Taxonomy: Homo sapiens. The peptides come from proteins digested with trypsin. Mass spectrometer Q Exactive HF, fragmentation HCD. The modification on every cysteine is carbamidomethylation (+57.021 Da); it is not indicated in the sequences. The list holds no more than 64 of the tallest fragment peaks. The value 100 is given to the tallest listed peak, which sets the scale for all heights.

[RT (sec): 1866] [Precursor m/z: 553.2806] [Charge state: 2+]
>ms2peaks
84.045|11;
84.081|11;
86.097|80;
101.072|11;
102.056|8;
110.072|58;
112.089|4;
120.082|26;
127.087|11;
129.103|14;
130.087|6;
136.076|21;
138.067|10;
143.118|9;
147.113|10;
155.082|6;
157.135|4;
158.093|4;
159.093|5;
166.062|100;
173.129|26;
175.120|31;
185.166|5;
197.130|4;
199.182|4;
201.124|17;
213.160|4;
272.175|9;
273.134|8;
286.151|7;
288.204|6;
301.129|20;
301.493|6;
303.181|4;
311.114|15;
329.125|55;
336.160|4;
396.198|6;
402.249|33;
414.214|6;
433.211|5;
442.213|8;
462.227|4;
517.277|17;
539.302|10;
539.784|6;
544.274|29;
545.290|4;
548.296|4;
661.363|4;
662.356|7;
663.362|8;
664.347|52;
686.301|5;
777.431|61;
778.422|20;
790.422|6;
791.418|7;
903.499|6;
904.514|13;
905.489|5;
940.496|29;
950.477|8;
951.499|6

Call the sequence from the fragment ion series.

Neutral mass 1104.547 Da (precursor m/z 553.2806, 2+).

From a start of water plus a proton (19.018), the y ions read from the C-terminal end:
y1 175.120: +156.102 = R
y2 303.181: +128.061 = Q
y3 402.249: +99.068 = V
y4 517.277: +115.028 = D
y5 664.347: +147.070 = F
y6 777.431: +113.084 = L/I
y7 940.496: +163.065 = Y
Intact peptide (MH+) less the final y ion: 165.06 = H with the terminal +27.99

b series | from N-terminus | start H+ (1.007):
b1 166.062: +165.055 = H with the terminal +27.99
b2 329.125: +163.063 = Y
b3 442.213: +113.088 = L/I

The peptide in the match is [+27.9949]-HYLFDVQR, at 1104.535 Da by calculation. Telling L from I takes more than these masses.

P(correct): 90%
Matched peaks: y1 = 175.120, y2 = 303.181, y3 = 402.249, y4 = 517.277, y5 = 664.347, y6 = 777.431, y7 = 940.496, b1 = 166.062, b2 = 329.125, b3 = 442.213, y1-NH3 = 158.093, y2-NH3 = 286.151, b2-H2O = 311.114, b5-H2O = 686.301, a1 = 138.067, a2 = 301.129, a3 = 414.214, parent-H2O 2+ = 544.274, immonium Q-NH3 = 84.045, immonium L/I = 86.097, immonium Q = 101.072, immonium H = 110.072, immonium R-NH3 = 112.089, immonium F = 120.082, immonium Y = 136.076